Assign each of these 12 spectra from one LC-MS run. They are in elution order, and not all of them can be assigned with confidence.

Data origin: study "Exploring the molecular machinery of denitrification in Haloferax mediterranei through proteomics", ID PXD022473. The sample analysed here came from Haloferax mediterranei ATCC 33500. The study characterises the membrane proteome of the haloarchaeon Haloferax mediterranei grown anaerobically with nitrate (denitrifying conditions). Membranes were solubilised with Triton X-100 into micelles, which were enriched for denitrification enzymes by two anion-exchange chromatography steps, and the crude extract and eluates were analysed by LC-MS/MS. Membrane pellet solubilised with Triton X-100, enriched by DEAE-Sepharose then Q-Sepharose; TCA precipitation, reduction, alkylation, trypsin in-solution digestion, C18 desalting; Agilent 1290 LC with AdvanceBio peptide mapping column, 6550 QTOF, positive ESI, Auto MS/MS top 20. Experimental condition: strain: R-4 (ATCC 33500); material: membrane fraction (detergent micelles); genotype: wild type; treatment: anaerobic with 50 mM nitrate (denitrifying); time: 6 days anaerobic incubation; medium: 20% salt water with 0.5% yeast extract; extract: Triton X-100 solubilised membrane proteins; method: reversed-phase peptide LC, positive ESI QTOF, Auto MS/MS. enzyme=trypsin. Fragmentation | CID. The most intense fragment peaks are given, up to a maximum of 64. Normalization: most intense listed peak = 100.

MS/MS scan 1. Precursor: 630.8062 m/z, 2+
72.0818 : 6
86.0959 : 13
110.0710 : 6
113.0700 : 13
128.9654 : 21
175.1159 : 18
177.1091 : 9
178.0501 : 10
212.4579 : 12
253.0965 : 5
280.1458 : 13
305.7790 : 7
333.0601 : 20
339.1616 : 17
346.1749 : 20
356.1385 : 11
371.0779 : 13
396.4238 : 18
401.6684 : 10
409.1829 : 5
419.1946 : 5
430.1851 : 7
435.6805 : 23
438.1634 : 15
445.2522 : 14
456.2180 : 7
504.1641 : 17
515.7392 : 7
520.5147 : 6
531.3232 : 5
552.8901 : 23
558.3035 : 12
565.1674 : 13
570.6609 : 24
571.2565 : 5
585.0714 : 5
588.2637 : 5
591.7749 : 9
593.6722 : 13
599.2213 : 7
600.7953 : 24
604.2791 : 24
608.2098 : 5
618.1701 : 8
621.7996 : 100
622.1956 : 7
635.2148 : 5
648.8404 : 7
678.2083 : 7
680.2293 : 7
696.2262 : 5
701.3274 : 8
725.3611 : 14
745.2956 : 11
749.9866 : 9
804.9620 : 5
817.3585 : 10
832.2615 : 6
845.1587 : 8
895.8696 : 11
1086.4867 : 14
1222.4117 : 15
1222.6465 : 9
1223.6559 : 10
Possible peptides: no confident match

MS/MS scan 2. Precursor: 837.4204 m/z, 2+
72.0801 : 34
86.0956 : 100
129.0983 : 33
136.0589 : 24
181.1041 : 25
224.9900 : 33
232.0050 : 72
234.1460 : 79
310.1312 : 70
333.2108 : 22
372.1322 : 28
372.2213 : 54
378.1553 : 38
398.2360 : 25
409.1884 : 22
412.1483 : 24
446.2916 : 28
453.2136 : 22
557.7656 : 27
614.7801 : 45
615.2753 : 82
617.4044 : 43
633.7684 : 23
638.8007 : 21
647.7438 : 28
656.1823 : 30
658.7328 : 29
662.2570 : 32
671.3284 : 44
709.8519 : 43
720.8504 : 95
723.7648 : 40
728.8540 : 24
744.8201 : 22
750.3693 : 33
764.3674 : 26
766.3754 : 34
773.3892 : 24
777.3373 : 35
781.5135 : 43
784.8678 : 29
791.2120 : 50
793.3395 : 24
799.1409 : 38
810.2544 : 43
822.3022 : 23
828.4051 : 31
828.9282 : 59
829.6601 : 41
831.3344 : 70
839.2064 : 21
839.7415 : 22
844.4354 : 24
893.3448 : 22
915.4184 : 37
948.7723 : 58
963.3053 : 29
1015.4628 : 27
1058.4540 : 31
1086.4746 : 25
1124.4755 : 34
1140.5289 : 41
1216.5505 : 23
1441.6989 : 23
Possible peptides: {"AAIAAHEEGADVAIVSK + a sodium ion in place of a proton (+21.982 Da) (site open)": "90%"}
Interpreted peaks: y2 234.1460; y3 333.2108; y4 446.2916; y12^2 638.8007; y14^2 709.8519; y15^2 766.3754; b5 398.2360; b11 1058.4540; b13^2 614.7801; b14^2 671.3284; b15^2 720.8504; b16^2 764.3674; prec-H2O^2 828.4051; prec-NH3^2 828.9282; imm V 72.0801; imm L/I 86.0956

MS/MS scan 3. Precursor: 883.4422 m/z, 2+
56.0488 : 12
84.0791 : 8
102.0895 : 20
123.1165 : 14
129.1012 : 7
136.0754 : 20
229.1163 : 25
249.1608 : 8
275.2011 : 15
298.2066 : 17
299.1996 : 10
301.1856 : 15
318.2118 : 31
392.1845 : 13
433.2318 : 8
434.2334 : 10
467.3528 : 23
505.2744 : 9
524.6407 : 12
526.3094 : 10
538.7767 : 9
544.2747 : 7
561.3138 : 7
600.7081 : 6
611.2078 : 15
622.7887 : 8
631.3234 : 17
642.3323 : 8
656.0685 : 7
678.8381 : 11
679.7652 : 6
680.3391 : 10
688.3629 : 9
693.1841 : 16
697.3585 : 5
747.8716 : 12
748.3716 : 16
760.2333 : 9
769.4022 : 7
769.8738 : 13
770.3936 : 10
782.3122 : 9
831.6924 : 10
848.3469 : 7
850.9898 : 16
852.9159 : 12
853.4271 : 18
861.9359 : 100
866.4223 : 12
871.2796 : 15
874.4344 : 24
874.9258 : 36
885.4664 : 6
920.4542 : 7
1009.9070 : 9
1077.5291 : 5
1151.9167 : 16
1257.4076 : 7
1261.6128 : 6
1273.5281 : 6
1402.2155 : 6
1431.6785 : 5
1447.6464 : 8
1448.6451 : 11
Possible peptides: {"EVYIGQHELYTDK(carb)K": "30%", "EVYIGQHELYTDKK(carb)": "5%"}
Localization is not certain.
Interpreted peaks (first sequence): y2 318.2118; y5 697.3585; y8^2 538.7767; y10 1261.6128; y10^2 631.3234; y12^2 769.4022; b2 229.1163; b3 392.1845; b4 505.2744; b12 1448.6451; y2-NH3 301.1856; y5-NH3 680.3391; y10-NH3^2 622.7887; y11-H2O^2 678.8381; b5-H2O 544.2747; b12-NH3 1431.6785; prec-H2O^2 874.4344; prec-NH3^2 874.9258; imm Y 136.0754

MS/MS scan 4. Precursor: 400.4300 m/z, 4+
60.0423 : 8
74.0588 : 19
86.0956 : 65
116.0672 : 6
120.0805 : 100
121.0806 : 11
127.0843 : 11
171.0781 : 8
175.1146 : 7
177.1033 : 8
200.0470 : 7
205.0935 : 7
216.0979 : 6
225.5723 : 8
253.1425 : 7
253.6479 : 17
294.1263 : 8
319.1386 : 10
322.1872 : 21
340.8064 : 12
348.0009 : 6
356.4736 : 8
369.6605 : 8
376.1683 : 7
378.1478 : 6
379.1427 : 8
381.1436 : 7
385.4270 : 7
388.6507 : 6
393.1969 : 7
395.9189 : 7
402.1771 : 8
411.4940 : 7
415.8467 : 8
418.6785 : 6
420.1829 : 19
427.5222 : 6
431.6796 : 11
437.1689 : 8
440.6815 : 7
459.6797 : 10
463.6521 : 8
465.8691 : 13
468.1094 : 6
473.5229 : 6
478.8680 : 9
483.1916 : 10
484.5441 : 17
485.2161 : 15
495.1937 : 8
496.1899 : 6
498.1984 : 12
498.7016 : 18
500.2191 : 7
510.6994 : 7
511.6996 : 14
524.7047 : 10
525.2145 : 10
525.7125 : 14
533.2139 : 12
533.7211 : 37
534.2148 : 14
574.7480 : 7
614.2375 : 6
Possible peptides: {"FGNTLADSGFQTFR and a calcium ion in place of two protons (+37.947 Da), position not fixed by the fragments": "40%"}
Interpreted peaks: y2 322.1872; y8^2 498.1984; y9^2 533.7211; b2 205.0935; b3 319.1386; b4 420.1829; y9-H2O^2 524.7047; b4-H2O 402.1771; a2 177.1033; prec-H2O^4 395.9189; imm T 74.0588; imm L/I 86.0956; imm F 120.0805

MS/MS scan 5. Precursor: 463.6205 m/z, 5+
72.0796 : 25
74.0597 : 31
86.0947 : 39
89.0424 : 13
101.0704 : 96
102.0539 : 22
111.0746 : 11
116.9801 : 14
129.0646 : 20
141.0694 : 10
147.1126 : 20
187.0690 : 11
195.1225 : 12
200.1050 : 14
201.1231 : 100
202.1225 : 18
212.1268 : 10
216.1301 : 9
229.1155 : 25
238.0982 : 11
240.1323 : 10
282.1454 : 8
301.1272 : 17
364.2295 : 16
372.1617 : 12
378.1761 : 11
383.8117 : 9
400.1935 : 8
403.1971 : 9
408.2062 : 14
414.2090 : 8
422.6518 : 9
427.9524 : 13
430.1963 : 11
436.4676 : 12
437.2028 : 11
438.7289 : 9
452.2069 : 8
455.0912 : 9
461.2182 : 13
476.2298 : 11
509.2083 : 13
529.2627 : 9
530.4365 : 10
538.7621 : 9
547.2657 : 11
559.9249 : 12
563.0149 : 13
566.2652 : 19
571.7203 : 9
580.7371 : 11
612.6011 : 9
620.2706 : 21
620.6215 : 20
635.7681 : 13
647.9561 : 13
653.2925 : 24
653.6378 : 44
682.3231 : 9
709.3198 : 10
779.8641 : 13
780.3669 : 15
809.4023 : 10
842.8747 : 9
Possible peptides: unknown

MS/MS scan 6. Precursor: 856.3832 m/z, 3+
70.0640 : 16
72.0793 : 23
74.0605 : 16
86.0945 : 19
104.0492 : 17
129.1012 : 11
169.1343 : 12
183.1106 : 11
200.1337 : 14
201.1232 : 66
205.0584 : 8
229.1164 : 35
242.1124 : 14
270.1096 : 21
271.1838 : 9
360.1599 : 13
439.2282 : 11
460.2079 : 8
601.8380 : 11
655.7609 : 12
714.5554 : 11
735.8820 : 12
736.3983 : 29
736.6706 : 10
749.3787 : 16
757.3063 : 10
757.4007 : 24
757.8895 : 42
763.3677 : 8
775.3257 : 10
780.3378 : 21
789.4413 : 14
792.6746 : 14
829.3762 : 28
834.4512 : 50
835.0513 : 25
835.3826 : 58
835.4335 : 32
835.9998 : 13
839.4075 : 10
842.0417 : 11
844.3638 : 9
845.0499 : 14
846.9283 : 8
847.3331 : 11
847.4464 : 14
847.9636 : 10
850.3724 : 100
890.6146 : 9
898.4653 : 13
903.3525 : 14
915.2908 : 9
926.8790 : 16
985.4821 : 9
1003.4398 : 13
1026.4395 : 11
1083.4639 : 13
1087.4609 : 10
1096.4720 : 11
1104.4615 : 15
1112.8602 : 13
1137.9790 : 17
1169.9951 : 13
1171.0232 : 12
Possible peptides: no confident match

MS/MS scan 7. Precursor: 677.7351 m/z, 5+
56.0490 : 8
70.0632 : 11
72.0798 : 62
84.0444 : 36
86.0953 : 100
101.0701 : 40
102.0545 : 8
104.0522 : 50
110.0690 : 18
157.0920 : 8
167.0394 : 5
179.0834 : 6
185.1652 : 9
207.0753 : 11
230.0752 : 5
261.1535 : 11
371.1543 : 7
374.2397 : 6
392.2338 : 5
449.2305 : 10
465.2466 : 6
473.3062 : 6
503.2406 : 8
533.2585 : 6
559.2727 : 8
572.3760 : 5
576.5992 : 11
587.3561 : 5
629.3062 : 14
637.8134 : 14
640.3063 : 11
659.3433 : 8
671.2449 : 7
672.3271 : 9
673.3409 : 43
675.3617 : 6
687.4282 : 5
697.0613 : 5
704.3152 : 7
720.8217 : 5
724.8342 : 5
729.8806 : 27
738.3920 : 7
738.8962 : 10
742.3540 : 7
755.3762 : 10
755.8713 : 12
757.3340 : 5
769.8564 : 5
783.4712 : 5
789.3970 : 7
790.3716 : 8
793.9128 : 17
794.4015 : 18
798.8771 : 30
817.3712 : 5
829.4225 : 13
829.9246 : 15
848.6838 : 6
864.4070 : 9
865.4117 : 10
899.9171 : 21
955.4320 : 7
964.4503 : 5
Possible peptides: {"IDVHYNPGHIQAIQAMSTEPTGDWLVVLNK, carrying a calcium ion in place of two protons (+37.947 Da) at an undetermined site": "40%"}
Interpreted peaks: y2 261.1535; y3 374.2397; y4 473.3062; y5 572.3760; y13^2 755.3762; y14^2 798.8771; y15^2 864.4070; y16^2 899.9171; b4 465.2466; b6 742.3540; b11^2 637.8134; b12^2 673.3409; b12^3 449.2305; b13^2 729.8806; b14^2 793.9128; b15^2 829.4225; y14-NH3^2 790.3716; y17-NH3^2 955.4320; b11-NH3^2 629.3062; int(PTGD) 371.1543; imm P 70.0632; imm V 72.0798; imm Q-NH3 84.0444; imm L/I 86.0953; imm Q 101.0701; imm M 104.0522; imm H 110.0690; y13^2 iso1 755.8713; b15^2 iso1 829.9246

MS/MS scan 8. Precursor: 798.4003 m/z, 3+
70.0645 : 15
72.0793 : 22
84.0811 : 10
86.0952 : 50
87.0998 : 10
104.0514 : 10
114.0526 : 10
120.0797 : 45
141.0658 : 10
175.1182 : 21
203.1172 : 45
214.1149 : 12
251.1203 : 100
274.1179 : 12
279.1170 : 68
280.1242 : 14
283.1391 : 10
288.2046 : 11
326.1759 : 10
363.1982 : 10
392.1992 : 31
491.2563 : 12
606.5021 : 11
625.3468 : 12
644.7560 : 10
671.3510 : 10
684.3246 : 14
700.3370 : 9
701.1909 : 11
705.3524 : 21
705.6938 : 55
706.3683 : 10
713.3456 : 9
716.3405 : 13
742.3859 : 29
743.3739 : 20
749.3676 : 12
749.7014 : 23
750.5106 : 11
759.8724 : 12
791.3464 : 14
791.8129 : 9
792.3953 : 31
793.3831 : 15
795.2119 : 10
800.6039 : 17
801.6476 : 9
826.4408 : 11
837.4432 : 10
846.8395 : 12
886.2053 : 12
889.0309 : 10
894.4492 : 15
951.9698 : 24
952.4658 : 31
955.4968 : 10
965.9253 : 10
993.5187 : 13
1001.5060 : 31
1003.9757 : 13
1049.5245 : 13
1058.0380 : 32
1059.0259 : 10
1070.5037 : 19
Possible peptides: {"FMLVDDKLPELDNVASYVFR and a sodium ion in place of a proton (+21.982 Da), position not fixed by the fragments": "40%"}
Interpreted peaks: y1 175.1182; y5 671.3510; y6 742.3859; y8 955.4968; y12^2 716.3405; y15^2 894.4492; y16^2 951.9698; y17^2 1001.5060; y18^2 1058.0380; y18^3 705.6938; b2 279.1170; b3 392.1992; y18-NH3^2 1049.5245; a2 251.1203; prec-H2O^3 792.3953; imm P 70.0645; imm V 72.0793; imm K-NH3 84.0811; imm L/I 86.0952; imm M 104.0514; imm F 120.0797; imm L/I iso1 87.0998; y16^2 iso1 952.4658

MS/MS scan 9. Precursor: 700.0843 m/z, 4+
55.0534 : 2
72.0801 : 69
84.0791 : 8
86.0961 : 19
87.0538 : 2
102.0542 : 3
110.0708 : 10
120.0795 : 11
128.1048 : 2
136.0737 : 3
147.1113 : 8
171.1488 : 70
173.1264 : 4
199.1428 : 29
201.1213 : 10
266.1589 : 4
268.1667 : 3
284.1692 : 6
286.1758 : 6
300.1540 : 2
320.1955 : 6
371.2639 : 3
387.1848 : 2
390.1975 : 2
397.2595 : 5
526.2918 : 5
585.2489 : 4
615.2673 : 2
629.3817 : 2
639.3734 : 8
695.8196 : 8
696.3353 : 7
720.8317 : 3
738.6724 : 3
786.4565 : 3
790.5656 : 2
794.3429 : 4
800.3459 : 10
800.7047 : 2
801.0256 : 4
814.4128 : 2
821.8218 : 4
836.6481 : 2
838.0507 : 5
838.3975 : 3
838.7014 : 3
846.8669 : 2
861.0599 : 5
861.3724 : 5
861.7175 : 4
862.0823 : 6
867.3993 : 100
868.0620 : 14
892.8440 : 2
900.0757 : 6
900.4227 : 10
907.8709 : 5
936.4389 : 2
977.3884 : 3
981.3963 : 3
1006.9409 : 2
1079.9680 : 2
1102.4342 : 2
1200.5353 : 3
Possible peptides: {"VVSLADIFEHVEGEEFGDFIELHK, carrying a calcium ion in place of two protons (+37.947 Da) at an undetermined site": "90%"}
Interpreted peaks: y1 147.1113; y2 284.1692; y3 397.2595; y4 526.2918; y5 639.3734; y5^2 320.1955; y6 786.4565; y13^2 794.3429; y20^3 800.3459; y21^3 838.0507; y23^3 900.0757; b2 199.1428; b3 286.1758; b15^2 846.8669; b19^2 1079.9680; y2-H2O 266.1589; b3-H2O 268.1667; a2 171.1488; prec-NH3^4 695.8196; int(SL-CO) 173.1264; int(SL) 201.1213; int(LAD) 300.1540; int(SLAD) 387.1848; int(IFE) 390.1975; imm V 72.0801; imm K-NH3 84.0791; imm L/I 86.0961; imm E 102.0542; imm H 110.0708; imm F 120.0795

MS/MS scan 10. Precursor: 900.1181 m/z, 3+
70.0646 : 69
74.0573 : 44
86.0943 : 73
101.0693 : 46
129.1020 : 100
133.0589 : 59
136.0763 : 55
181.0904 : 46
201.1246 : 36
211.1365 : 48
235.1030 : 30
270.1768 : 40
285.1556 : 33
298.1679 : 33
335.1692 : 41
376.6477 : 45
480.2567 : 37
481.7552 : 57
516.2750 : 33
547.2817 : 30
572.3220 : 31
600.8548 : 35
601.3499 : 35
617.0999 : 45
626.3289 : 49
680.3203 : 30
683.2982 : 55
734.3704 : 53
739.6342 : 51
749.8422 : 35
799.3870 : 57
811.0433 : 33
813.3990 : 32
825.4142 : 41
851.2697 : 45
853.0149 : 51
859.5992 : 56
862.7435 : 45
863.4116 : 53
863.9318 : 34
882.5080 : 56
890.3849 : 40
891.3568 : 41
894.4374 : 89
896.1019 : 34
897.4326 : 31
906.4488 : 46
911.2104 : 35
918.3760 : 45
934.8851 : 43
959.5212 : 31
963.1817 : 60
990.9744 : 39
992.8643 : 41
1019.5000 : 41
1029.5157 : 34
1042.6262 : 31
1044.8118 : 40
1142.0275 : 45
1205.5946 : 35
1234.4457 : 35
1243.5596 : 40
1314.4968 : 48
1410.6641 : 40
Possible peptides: none found

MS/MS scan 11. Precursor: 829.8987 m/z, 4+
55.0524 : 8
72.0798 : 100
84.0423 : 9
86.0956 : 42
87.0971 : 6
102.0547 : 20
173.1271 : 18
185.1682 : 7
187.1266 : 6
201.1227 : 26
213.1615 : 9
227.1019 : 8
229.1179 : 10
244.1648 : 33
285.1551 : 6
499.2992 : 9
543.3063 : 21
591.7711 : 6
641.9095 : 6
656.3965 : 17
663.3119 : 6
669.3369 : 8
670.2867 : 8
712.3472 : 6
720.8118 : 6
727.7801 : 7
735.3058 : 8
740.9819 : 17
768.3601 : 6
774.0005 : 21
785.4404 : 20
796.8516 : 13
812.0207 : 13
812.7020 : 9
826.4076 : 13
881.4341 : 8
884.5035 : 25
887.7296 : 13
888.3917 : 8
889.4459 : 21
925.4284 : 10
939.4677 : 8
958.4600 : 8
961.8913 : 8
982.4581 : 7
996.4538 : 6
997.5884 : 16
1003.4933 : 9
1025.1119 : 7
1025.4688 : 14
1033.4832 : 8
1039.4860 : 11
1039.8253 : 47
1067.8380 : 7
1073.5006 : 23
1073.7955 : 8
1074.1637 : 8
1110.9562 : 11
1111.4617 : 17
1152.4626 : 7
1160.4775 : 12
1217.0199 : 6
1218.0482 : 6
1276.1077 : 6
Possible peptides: {"VTEDSHVLDEGEEVSEELANVLVELGIEPK, carrying a calcium ion in place of two protons (+37.947 Da) at an undetermined site": "90%"}
Interpreted peaks: y2 244.1648; y5 543.3063; y6 656.3965; y7 785.4404; y8 884.5035; y9 997.5884; y9^2 499.2992; y16^2 889.4459; y18^2 1003.4933; y28^3 1039.4860; b2 201.1227; b7 768.3601; b8 881.4341; b9 996.4538; b11^2 591.7711; b13^2 720.8118; b17^2 961.8913; b20^2 1110.9562; b21^2 1160.4775; b22^2 1217.0199; a2 173.1271; int(EP) 227.1019; int(LD) 229.1179; int(ANV) 285.1551; imm V 72.0798; imm L/I 86.0956; imm E 102.0547; b20^2 iso1 1111.4617

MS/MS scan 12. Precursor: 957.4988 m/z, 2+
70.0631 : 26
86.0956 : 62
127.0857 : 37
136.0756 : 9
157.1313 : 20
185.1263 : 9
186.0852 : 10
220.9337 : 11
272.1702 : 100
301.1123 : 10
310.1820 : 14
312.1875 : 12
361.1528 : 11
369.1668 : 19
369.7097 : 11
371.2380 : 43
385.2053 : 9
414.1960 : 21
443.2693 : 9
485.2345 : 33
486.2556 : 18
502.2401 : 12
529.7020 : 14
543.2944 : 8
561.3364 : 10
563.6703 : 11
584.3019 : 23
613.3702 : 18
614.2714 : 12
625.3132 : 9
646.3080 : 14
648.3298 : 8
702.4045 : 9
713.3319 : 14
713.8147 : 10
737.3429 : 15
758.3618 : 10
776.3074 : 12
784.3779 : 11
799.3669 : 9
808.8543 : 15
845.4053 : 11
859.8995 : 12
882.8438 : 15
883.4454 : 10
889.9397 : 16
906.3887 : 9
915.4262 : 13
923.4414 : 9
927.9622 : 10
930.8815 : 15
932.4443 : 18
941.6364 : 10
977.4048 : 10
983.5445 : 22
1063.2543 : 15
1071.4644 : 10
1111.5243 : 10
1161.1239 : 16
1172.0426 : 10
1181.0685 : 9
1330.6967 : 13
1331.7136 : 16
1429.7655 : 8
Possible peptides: {"(carb)-EQLAVEAFADALELVPR": "90%"}
Modified residues: carbamylation on the N-terminus | Chemical formula: C85H136N22O28 | Error: -3.3 ppm
Interpreted peaks: y2 272.1702; y3 371.2380; y5 613.3702; y9 983.5445; y12 1330.6967; y13 1429.7655; b2 301.1123; b3 414.1960; b4 485.2345; b5 584.3019; b6 713.3319; b7 784.3779; imm P 70.0631; imm L/I 86.0956